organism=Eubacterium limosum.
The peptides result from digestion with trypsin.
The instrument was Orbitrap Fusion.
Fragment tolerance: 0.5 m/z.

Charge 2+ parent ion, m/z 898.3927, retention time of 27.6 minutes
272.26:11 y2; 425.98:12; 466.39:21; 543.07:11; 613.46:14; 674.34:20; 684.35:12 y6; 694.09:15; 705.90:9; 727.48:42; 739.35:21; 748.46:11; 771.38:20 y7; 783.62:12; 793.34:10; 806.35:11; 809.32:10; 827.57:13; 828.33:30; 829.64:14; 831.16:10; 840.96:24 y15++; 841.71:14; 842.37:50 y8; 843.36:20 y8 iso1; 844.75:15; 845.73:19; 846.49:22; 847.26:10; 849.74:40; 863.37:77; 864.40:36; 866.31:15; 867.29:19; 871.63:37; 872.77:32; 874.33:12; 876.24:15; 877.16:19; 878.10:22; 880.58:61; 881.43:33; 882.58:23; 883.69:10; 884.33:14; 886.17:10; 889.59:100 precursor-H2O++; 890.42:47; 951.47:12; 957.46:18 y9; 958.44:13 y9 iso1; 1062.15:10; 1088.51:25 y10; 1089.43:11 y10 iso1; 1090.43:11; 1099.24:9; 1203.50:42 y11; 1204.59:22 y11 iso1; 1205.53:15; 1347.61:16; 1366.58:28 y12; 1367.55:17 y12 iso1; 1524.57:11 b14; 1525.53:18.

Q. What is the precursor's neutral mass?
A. Using (m/z − 1.00728) × 2, the mass is 1794.771 Da.

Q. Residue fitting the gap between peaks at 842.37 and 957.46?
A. The two peaks differ by 115.09; this matches aspartate (D), residue mass 115.03.

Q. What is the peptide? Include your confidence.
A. DSVQYDMDASAFGHPR (prob. 0.99)

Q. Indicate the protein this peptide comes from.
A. adenosylhomocysteine nucleosidase (B2M23_06015, A0AAC9QT05), residues 94 to 109 (not unique: other genes encoding it, 2).

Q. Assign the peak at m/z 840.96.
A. Peak at m/z 840.96, assigned y15++: the last 15 residues (SVQYDMDASAFGHPR), charge 2+.

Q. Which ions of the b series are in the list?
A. b14.